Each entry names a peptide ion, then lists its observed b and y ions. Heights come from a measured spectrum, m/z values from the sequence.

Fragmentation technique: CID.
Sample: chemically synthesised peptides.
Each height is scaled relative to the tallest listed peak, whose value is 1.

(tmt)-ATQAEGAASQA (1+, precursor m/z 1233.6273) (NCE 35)
402.255|0.04 <b2> / 530.314|0.25 <b3> / 601.351|0.36 <b4> / 633.284|0.02 <y7> / 730.393|0.65 <b5> / 787.415|0.40 <b6> / 858.452|0.99 <b7> / 929.489|1.00 <b8> / 933.427|0.01 <y10> / 1016.521|0.64 <b9>
1144.580|0.62 <b10>

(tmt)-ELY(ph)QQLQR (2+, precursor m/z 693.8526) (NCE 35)
303.178|0.32 <y2> / 359.213|0.74 <b1> / 416.262|0.33 <y3> / 472.297|0.46 <b2> / 514.750|0.03 <y7++> / 544.320|0.25 <y4> / 672.379|0.32 <y5> / 715.327|0.51 <b3> / 843.385|0.51 <b4> / 915.408|0.40 <y6>
971.444|0.88 <b5> / 1028.492|1.00 <y7> / 1084.528|0.82 <b6> / 1212.586|0.91 <b7>

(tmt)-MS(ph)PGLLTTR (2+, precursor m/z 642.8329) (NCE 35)
276.167|0.01 <y2> / 361.211|0.03 <b1> / 377.214|0.05 <y3> / 490.298|0.08 <y4> / 528.209|0.16 <b2> / 603.382|0.71 <y5> / 625.262|0.08 <b3> / 682.283|0.02 <b4> / 757.457|1.00 <y7> / 795.367|0.07 <b5>
908.451|0.05 <b6> / 924.455|0.01 <y8> / 1110.547|0.01 <b8>

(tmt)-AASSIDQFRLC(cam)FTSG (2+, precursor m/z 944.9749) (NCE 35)
301.207|0.22 <b1> / 372.244|0.27 <b2> / 411.187|0.02 <y4> / 459.276|0.46 <b3> / 494.239|0.02 <y8++> / 546.308|0.14 <b4> / 558.269|0.03 <y9++> / 571.218|0.14 <y5> / 603.327|0.25 <b9++> / 615.782|0.08 <y10++>
659.393|0.16 <b5> / 659.869|0.08 <b10++> / 672.324|0.21 <y11++> / 684.302|0.08 <y6> / 715.840|0.05 <y12++> / 739.885|0.16 <b11++> / 759.356|0.06 <y13++> / 774.419|1.00 <b6> / 794.875|0.03 <y14++> / 813.419|0.29 <b12++>
840.403|0.38 <y7> / 863.943|0.59 <b13++> / 902.478|0.35 <b7> / 907.459|0.14 <b14++> / 987.472|0.08 <y8> / 1049.547|0.10 <b8> / 1115.530|0.94 <y9> / 1205.648|0.06 <b9> / 1230.557|0.16 <y10> / 1318.732|0.16 <b10>
1343.641|0.06 <y11> / 1430.673|0.21 <y12> / 1478.762|0.02 <b11> / 1517.705|0.33 <y13> / 1588.742|0.36 <y14>

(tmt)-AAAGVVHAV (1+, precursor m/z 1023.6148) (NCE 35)
301.207|0.02 <b1> / 326.182|0.02 <y3> / 372.244|0.06 <b2> / 443.282|0.09 <b3> / 500.303|0.28 <b4> / 581.341|0.04 <y6> / 599.371|0.70 <b5> / 652.378|0.05 <y7> / 698.440|1.00 <b6> / 723.415|0.10 <y8>
835.499|0.82 <b7> / 906.536|0.84 <b8>

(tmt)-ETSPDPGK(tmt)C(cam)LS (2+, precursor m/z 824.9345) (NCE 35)
359.213|0.04 <b1> / 460.260|0.04 <b2> / 503.265|0.01 <y7++> / 547.292|0.07 <b3> / 551.792|0.01 <y8++> / 635.856|0.06 <b8++> / 644.345|0.01 <b4> / 715.871|0.07 <b9++> / 736.422|0.05 <y4> / 759.372|1.00 <b5>
772.413|0.13 <b10++> / 793.444|0.20 <y5> / 890.497|0.92 <y6> / 1102.576|0.05 <y8> / 1189.608|0.03 <y9> / 1290.656|0.02 <y10>

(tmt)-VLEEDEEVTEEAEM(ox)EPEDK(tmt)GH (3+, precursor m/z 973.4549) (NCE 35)
285.682|0.03 <y3++> / 329.239|0.03 <b1> / 343.195|0.06 <y4++> / 442.323|0.06 <b2> / 456.243|0.28 <y6++> / 570.356|0.28 <y3> / 571.365|0.13 <b3> / 594.282|0.12 <y8++> / 658.803|0.06 <y9++> / 685.383|0.10 <y4>
694.322|0.09 <y10++> / 700.408|0.12 <b4> / 758.843|0.07 <y11++> / 814.426|0.12 <y5> / 815.435|0.25 <b5> / 823.364|0.06 <y12++> / 873.888|0.07 <y13++> / 911.478|1.00 <y6> / 923.422|0.04 <y14++> / 944.477|0.14 <b6>
1040.521|0.17 <y7> / 1073.520|0.26 <b7> / 1109.978|0.03 <y17++> / 1172.588|0.57 <b8> / 1174.500|0.06 <y18++> / 1187.556|0.16 <y8> / 1273.636|0.22 <b9> / 1295.563|0.06 <y20++> / 1316.599|0.10 <y9> / 1353.633|0.22 <b19++>
1382.144|0.22 <b20++> / 1387.636|0.06 <y10> / 1402.679|0.19 <b10> / 1516.679|0.03 <y11> / 1531.721|0.16 <b11> / 1602.758|0.13 <b12> / 1731.801|0.10 <b13> / 1746.769|0.01 <y13> / 1878.836|0.03 <b14>

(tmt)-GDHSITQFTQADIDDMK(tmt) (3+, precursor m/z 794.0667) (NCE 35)
313.658|0.05 <b4++> / 370.200|0.03 <b5++> / 376.276|0.21 <y1> / 402.219|0.06 <b2> / 420.724|0.03 <b6++> / 484.754|0.18 <b7++> / 507.316|0.30 <y2> / 518.763|0.01 <y7++> / 539.278|0.06 <b3> / 558.288|0.33 <b8++>
582.792|0.01 <y8++> / 608.812|0.16 <b9++> / 622.343|0.30 <y3> / 626.310|0.04 <b4> / 633.316|0.03 <y9++> / 672.841|0.35 <b10++> / 706.850|0.02 <y10++> / 708.359|0.80 <b11++> / 737.370|0.98 <y4> / 739.394|0.23 <b5>
765.873|1.00 <b12++> / 770.879|0.02 <y11++> / 821.403|0.06 <y12++> / 822.415|0.50 <b13++> / 840.441|0.08 <b6> / 850.454|0.36 <y5> / 879.928|0.41 <b14++> / 921.461|0.01 <y14++> / 937.442|0.51 <b15++> / 965.481|0.57 <y6>
968.500|0.11 <b7> / 989.991|0.02 <y15++> / 1002.962|0.38 <b16++> / 1036.518|0.44 <y7> / 1115.568|0.09 <b8> / 1164.577|0.07 <y8> / 1216.616|0.04 <b9> / 1265.625|0.08 <y9> / 1344.675|0.01 <b10> / 1412.693|0.03 <y10>

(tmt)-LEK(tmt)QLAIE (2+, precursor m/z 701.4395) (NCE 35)
343.254|0.03 <b1> / 465.795|0.06 <y6++> / 472.297|0.06 <b2> / 479.310|0.22 <b4++> / 535.852|0.39 <b5++> / 571.371|1.00 <b6++> / 627.913|0.80 <b7++> / 829.555|0.02 <b3> / 930.582|0.06 <y6> / 957.613|0.02 <b4>
1059.625|0.04 <y7> / 1070.697|0.02 <b5> / 1141.734|0.02 <b6>

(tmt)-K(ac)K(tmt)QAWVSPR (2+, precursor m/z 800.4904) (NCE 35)
272.172|0.07 <y2> / 322.679|0.03 <y5++> / 358.198|0.08 <y6++> / 359.204|0.24 <y3> / 400.276|0.15 <b1> / 422.227|0.02 <y7++> / 458.272|0.13 <y4> / 478.818|0.17 <b4++> / 571.858|0.51 <b5++> / 621.392|0.58 <b6++>
644.352|0.30 <y5> / 664.908|0.50 <b7++> / 713.435|0.38 <b8++> / 715.389|0.51 <y6> / 757.534|1.00 <b2> / 843.447|0.16 <y7> / 885.592|0.22 <b3> / 956.629|0.20 <b4> / 1142.709|0.20 <b5> / 1200.705|0.18 <y8>
1241.777|0.24 <b6> / 1328.809|0.18 <b7> / 1425.862|0.22 <b8>

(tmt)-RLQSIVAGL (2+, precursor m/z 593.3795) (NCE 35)
189.123|0.03 <y2> / 260.160|0.04 <y3> / 357.727|0.12 <b4++> / 359.229|0.02 <y4> / 386.271|0.03 <b1> / 414.269|0.36 <b5++> / 463.803|0.87 <b6++> / 472.313|0.02 <y5> / 499.355|1.00 <b2> / 527.832|0.82 <b8++>
627.414|0.04 <b3> / 714.446|0.04 <b4> / 800.488|0.02 <y8> / 827.530|0.18 <b5> / 926.598|0.24 <b6> / 997.636|0.08 <b7> / 1054.657|0.04 <b8>